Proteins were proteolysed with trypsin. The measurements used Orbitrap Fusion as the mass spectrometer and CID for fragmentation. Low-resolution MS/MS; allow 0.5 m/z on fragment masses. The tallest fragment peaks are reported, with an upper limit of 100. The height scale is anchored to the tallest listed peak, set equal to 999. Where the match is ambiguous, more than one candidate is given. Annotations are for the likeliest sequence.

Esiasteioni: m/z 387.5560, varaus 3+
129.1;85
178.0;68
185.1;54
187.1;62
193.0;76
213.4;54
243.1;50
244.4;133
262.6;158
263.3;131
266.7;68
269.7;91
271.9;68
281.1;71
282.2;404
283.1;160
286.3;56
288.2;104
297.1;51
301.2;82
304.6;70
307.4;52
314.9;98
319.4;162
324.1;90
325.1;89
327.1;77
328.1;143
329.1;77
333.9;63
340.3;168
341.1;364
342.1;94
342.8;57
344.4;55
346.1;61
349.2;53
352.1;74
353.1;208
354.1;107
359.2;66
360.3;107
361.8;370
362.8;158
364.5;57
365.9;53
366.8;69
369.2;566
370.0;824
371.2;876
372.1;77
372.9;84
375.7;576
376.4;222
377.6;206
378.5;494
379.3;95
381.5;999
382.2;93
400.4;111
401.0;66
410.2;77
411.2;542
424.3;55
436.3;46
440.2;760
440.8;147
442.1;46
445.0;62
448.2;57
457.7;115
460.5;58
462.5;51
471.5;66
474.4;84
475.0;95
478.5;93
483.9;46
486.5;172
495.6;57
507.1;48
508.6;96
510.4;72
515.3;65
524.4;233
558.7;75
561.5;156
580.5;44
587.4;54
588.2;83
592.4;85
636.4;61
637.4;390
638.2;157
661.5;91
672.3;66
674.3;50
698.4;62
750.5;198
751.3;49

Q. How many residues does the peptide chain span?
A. It has 9 residues.

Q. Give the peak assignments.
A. 185.1 [y1 +R(+10)], 282.2 [y2 +P], 411.2 [y3 +E], 524.4 [y4 +L], 262.6 [y4++], 637.4 [b5], 319.4 [b5++], 750.5 [b6 +L], 375.7 [b6++], 440.2 [b7++ +E], 381.5 [p-H2O+++], 638.2 [b5 13C]

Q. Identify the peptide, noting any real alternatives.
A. IR(+10)IDELEPR(+10)
Confidence in the match: confident
Other candidates: none in contention